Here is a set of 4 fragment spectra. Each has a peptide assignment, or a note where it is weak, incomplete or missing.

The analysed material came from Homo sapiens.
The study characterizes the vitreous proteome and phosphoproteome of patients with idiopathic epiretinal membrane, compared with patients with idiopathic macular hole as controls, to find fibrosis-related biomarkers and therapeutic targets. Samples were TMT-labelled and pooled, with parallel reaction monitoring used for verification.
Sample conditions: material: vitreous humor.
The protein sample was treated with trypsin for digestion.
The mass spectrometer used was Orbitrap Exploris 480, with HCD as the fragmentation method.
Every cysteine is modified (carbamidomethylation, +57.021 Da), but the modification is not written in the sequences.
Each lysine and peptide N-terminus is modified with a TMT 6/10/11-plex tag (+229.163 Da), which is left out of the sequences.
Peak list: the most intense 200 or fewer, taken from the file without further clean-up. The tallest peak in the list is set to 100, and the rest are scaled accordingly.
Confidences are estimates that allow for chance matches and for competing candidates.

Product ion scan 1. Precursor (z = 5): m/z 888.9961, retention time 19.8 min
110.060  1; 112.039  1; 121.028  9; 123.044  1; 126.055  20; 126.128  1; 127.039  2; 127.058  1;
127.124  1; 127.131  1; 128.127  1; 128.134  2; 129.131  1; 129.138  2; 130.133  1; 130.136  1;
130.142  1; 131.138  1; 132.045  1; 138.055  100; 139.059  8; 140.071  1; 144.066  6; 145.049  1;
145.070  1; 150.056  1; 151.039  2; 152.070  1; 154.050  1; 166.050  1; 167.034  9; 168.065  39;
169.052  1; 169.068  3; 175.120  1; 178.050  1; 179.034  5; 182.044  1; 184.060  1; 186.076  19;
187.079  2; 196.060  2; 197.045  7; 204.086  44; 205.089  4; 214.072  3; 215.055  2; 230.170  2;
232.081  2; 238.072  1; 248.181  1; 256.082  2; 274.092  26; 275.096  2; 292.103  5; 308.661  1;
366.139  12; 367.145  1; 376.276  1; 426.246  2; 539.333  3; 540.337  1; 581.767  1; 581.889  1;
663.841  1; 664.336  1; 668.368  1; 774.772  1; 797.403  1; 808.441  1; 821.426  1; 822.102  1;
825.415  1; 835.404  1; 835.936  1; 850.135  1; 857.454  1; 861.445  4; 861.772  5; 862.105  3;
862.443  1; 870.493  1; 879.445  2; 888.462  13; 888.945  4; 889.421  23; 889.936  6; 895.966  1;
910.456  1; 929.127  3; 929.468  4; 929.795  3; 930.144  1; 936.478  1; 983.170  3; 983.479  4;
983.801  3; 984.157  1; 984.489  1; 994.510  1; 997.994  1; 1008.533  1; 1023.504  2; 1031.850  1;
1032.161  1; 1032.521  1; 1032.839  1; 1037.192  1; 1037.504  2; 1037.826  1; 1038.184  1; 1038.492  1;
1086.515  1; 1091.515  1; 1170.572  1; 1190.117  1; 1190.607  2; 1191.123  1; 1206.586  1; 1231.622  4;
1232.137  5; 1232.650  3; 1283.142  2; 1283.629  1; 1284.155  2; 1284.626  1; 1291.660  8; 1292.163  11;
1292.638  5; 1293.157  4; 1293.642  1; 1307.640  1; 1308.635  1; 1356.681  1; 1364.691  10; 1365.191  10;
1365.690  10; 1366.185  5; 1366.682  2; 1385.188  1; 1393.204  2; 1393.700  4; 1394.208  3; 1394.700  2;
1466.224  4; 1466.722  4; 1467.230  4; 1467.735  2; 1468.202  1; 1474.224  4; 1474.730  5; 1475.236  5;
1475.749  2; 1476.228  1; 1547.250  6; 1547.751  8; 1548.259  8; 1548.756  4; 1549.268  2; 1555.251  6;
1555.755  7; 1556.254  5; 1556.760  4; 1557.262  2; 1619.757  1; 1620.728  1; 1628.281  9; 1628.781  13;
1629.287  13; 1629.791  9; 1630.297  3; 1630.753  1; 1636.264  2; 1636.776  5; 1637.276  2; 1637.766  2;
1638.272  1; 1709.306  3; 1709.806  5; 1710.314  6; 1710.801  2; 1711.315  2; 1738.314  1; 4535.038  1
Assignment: RTN(+2059.73)ITQEHFSHMELPGPR isolated at M+2, 0.90
Matched intensity: 59% | Bond coverage: 6 of 17 | Taxon: Homo sapiens
Peak labels: y(4) at 426.246; y(5) at 539.333; y(8) at 936.478; y(9) at 1023.504; y(10) at 1170.572; y(11) at 1307.640; HexNAc fragment oxonium at 138.055; HexNAc fragment oxonium at 144.066; HexNAc-2H2O oxonium at 168.065; HexNAc-H2O oxonium at 186.076; HexNAc oxonium at 204.086; NeuAc-H2O oxonium at 274.092; NeuAc oxonium at 292.103; HexHexNAc oxonium at 366.139; Y1^3 at 861.445; Y2^3 at 929.127; Y0^2 at 1190.117; Y1^2 at 1291.660; Y1+Fuc^2 at 1364.691; Y2^2 at 1393.204; Y2+Fuc^2 at 1466.224; Y3^2 at 1474.224; Y4^2 at 1555.251; Y5^2 at 1636.264; intact tag at 230.170; tag reporter at 126.128; tag reporter at 127.124; tag reporter at 127.131; tag reporter at 128.127; tag reporter at 128.134; tag reporter at 129.131; tag reporter at 129.138; tag reporter at 130.133; tag reporter at 130.136; tag reporter at 130.142; tag reporter at 131.138; HexNAc fragment oxonium M+1 at 139.059; HexNAc fragment oxonium M+1 at 145.070; HexNAc-2H2O oxonium M+1 at 169.068; HexNAc-H2O oxonium M+1 at 187.079; HexNAc oxonium M+1 at 205.089; NeuAc-H2O oxonium M+1 at 275.096; HexHexNAc oxonium M+1 at 367.145; y(5) M+1 at 540.337; Y1^3 M+1 at 861.772; Y1^3 M+2 at 862.105; Y1^3 M+3 at 862.443; Y2^3 M+1 at 929.468; Y2^3 M+2 at 929.795; Y1^2 M+1 at 1292.163; y(11) M+1 at 1308.635; Y1+Fuc^2 M+1 at 1365.191; Y1+Fuc^2 M+2 at 1365.690; Y1+Fuc^2 M+3 at 1366.185; Y2^2 M+1 at 1393.700; Y2^2 M+2 at 1394.208; Y2^2 M+3 at 1394.700; Y2+Fuc^2 M+1 at 1466.722; Y2+Fuc^2 M+2 at 1467.230; Y2+Fuc^2 M+3 at 1467.735; Y3^2 M+1 at 1474.730; Y3^2 M+2 at 1475.236; Y3^2 M+3 at 1475.749; Y4^2 M+1 at 1555.755; Y4^2 M+2 at 1556.254; Y4^2 M+3 at 1556.760; Y5^2 M+1 at 1636.776; Y5^2 M+2 at 1637.276; Y5^2 M+3 at 1637.766

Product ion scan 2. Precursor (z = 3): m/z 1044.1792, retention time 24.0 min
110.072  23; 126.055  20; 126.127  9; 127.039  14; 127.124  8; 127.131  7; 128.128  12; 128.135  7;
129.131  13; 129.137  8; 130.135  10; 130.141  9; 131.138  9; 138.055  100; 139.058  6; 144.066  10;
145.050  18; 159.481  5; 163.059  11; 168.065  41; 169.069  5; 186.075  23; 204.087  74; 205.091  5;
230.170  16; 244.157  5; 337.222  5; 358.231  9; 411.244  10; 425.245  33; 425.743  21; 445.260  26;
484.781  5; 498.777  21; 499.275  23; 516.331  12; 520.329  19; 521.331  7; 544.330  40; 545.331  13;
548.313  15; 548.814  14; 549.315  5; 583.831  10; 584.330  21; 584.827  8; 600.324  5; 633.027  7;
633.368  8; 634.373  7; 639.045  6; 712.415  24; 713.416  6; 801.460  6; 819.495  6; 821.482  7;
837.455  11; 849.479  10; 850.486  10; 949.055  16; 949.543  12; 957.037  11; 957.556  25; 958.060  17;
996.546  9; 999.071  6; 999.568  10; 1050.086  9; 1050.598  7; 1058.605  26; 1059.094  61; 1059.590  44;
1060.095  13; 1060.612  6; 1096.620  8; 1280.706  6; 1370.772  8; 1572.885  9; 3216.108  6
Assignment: unidentified

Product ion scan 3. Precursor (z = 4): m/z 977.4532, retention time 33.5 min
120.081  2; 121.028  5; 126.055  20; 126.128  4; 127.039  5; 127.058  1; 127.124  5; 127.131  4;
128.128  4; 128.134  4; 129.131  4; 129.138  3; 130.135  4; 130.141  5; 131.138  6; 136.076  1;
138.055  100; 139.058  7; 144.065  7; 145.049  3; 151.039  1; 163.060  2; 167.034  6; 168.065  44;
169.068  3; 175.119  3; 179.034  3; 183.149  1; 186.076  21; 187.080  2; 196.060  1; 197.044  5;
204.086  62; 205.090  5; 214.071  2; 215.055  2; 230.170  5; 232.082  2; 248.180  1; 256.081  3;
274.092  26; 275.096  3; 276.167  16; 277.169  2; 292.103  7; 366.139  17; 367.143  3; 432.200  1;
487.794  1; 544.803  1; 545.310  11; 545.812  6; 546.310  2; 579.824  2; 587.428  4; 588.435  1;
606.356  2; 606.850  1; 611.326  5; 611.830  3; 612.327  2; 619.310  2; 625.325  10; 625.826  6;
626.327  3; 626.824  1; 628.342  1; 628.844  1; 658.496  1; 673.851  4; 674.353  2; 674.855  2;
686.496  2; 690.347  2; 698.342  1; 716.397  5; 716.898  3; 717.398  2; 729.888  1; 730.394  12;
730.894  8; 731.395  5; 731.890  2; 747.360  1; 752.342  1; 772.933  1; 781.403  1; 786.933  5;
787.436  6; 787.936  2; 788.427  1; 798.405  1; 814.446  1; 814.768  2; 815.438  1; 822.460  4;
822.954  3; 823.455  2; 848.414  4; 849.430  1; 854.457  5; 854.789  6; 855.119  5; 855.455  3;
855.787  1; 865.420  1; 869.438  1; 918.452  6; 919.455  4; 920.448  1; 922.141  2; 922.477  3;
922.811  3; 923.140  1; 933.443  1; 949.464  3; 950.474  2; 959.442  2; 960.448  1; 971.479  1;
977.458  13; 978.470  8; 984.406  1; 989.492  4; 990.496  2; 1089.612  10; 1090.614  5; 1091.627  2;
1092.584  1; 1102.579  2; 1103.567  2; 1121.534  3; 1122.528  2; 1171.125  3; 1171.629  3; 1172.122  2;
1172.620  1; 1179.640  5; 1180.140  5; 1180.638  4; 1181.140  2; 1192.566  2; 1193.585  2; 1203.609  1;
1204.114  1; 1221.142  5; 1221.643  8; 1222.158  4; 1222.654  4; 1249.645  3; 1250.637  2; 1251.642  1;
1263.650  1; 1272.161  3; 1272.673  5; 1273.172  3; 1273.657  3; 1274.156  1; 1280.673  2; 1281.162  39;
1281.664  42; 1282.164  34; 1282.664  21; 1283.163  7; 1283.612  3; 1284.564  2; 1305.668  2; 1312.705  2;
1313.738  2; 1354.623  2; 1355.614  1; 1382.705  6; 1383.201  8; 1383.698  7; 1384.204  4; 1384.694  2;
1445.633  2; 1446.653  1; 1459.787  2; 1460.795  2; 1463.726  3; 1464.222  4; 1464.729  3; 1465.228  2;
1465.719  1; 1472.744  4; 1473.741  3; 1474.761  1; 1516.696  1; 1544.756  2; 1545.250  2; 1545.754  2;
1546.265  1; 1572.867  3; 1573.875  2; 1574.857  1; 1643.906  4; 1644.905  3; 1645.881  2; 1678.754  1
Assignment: KVCQDCPLLAPLN(+1548.54)DTR, 0.90
Precursor error: -5.4 ppm | Matched intensity: 60% | Bond coverage: 11 of 15 | Taxon: Homo sapiens
Peak labels: y(1) at 175.119; y(2) at 276.167; b(1) at 587.428; b(2) at 686.496; b(4)^2 at 487.794; b(5) at 1089.612; b(5)^2 at 545.310; b(6) at 1249.645; b(6)^2 at 625.325; b(7)^2 at 673.851; b(8) at 1459.787; b(8)^2 at 730.394; b(9) at 1572.867; b(9)^2 at 786.933; b(10) at 1643.906; b(10)^2 at 822.460; y(6)-NH3 at 698.342; a(2) at 658.496; a(6) at 1221.643; HexNAc fragment oxonium at 138.055; HexNAc fragment oxonium at 144.065; HexNAc-2H2O oxonium at 168.065; HexNAc-H2O oxonium at 186.076; HexNAc oxonium at 204.086; NeuAc-H2O oxonium at 274.092; NeuAc oxonium at 292.103; HexHexNAc oxonium at 366.139; Y1^3 at 854.457; Y2^3 at 922.141; Y0^2 at 1179.640; Y2^2 at 1382.705; precursor^4 at 977.458; intact tag at 230.170; tag reporter at 126.128; tag reporter at 127.124; tag reporter at 127.131; tag reporter at 128.128; tag reporter at 128.134; tag reporter at 129.131; tag reporter at 129.138; tag reporter at 130.135; tag reporter at 130.141; tag reporter at 131.138; HexNAc fragment oxonium M+1 at 139.058; HexNAc-2H2O oxonium M+1 at 169.068; HexNAc-H2O oxonium M+1 at 187.080; HexNAc oxonium M+1 at 205.090; NeuAc-H2O oxonium M+1 at 275.096; y(2) M+1 at 277.169; HexHexNAc oxonium M+1 at 367.143; b(5)^2 M+1 at 545.812; b(5)^2 M+2 at 546.310; b(1) M+1 at 588.435; b(6)^2 M+1 at 625.826; b(6)^2 M+2 at 626.327; b(6)^2 M+3 at 626.824; b(7)^2 M+1 at 674.353; b(7)^2 M+2 at 674.855; b(8)^2 M+1 at 730.894; b(8)^2 M+2 at 731.395; b(8)^2 M+3 at 731.890; b(9)^2 M+1 at 787.436; b(9)^2 M+2 at 787.936; Y1^3 M+1 at 854.789; Y1^3 M+2 at 855.119; Y1^3 M+3 at 855.455; Y2^3 M+1 at 922.477; Y2^3 M+2 at 922.811; Y2^3 M+3 at 923.140; b(5) M+1 at 1090.614; Y0^2 M+1 at 1180.140; Y0^2 M+2 at 1180.638; Y0^2 M+3 at 1181.140; a(6) M+1 at 1222.654; Y2^2 M+1 at 1383.201; Y2^2 M+2 at 1383.698; Y2^2 M+3 at 1384.204; b(8) M+1 at 1460.795; b(9) M+1 at 1573.875; b(10) M+1 at 1644.905

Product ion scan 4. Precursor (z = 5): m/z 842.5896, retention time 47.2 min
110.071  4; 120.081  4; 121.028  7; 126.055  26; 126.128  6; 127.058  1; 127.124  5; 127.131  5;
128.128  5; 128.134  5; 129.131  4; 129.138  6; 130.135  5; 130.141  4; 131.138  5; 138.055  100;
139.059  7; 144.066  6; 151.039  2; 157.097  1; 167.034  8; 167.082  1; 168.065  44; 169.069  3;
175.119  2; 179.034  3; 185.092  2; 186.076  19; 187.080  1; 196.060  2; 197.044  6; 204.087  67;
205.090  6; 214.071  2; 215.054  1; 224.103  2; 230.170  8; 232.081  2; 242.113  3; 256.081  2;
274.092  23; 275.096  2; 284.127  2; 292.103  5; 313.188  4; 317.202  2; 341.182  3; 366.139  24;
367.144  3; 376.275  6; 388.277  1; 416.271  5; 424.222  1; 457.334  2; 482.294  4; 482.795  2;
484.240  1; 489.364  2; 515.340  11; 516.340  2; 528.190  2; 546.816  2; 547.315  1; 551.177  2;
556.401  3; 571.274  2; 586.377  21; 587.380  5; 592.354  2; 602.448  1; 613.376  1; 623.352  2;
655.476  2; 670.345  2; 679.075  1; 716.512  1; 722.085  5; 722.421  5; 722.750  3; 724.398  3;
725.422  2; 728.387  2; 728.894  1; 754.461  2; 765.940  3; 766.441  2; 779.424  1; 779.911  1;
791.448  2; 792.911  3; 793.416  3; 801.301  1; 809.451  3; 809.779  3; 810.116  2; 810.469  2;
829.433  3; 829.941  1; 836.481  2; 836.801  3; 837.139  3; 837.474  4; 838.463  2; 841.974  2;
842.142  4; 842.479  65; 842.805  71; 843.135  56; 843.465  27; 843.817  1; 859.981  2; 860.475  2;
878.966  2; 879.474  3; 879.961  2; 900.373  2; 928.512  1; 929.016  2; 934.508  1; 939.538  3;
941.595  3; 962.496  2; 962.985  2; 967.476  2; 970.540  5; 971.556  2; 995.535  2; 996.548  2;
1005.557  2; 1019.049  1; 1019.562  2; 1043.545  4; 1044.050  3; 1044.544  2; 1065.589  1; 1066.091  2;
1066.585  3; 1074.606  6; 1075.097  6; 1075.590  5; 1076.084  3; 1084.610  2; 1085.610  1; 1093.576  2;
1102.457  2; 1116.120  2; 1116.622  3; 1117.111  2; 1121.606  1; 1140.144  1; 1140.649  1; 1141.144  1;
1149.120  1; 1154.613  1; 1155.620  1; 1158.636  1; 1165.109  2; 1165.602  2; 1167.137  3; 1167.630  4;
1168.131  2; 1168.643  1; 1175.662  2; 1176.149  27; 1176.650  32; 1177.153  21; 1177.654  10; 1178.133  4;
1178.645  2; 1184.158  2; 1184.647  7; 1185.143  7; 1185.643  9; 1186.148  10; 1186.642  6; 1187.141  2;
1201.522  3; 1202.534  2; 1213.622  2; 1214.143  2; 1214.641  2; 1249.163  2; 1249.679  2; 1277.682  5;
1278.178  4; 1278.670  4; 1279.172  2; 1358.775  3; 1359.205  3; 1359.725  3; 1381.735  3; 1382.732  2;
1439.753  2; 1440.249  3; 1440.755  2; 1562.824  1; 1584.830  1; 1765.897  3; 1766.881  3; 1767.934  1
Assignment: SVVAPATDGGLN(+2059.73)LTSTFLR isolated at M+1, 0.90
Matched intensity: 40% | Bond coverage: 9 of 18 | Taxon: Homo sapiens
Peak labels: y(1) at 175.119; y(5) at 623.352; y(6) at 724.398; y(15) at 1562.824; b(1) at 317.202; b(2) at 416.271; b(3) at 515.340; b(4) at 586.377; b(6) at 754.461; b(8) at 970.540; y(8)-NH3 at 934.508; HexNAc fragment oxonium at 138.055; HexNAc fragment oxonium at 144.066; HexNAc-2H2O oxonium at 168.065; HexNAc-H2O oxonium at 186.076; HexNAc oxonium at 204.087; NeuAc-H2O oxonium at 274.092; NeuAc oxonium at 292.103; HexHexNAc oxonium at 366.139; Hex2HexNAc oxonium at 528.190; Y0^2 at 1074.606; Y1+Fuc^2 at 1249.163; Y2^2 at 1277.682; int(APAT) at 341.182; immonium F at 120.081; intact tag at 230.170; tag reporter at 126.128; tag reporter at 127.124; tag reporter at 127.131; tag reporter at 128.128; tag reporter at 128.134; tag reporter at 129.131; tag reporter at 129.138; tag reporter at 130.135; tag reporter at 130.141; tag reporter at 131.138; HexNAc fragment oxonium M+1 at 139.059; HexNAc-2H2O oxonium M+1 at 169.069; HexNAc-H2O oxonium M+1 at 187.080; HexNAc oxonium M+1 at 205.090; NeuAc-H2O oxonium M+1 at 275.096; HexHexNAc oxonium M+1 at 367.144; b(3) M+1 at 516.340; b(4) M+1 at 587.380; Y2^2 M+1 at 1278.178; Y2^2 M+2 at 1278.670; Y2^2 M+3 at 1279.172